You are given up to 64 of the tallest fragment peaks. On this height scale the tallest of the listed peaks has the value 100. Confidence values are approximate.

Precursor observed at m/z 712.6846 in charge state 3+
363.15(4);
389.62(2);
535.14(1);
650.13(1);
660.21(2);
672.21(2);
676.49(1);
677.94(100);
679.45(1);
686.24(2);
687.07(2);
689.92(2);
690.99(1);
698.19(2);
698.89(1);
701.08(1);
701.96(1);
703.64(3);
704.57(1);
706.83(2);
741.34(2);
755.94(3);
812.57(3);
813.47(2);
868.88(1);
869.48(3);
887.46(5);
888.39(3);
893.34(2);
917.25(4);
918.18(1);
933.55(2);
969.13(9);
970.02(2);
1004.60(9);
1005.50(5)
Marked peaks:
363.15  y3 +GMR
893.34  y8
755.94  y14^2
812.57  y15^2 +L
969.13  y18^2 +AEL
1004.60  y19^2 +A
869.48  b8
887.46  b17^2
706.83  precursor-18^3
Proposed sequence: KAAELLDQAGFVDKDGDGMR (confidence 0.99)
Modified residues: none
Elemental formula: C90H146N26O32S
Error: +0.1 ppm
Intensity explained: 21%
Precursor neutral mass: 2135.032 Da
Residues whose order the peaks leave open: A3-L5, D7-Q8, A9-V12, D13-D17, G18-R20

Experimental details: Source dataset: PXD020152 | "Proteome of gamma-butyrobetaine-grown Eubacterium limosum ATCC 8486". Organism: Eubacterium limosum. Experimental condition: strain: ATCC 8486; genome: CP019962.1; material: cells; treatment: gamma-butyrobetaine as growth substrate; dose: 50 mM; medium: defined anaerobic low salt medium. enzyme=trypsin. MS used: Orbitrap Fusion. Fragment m/z values are accurate only to about 0.5.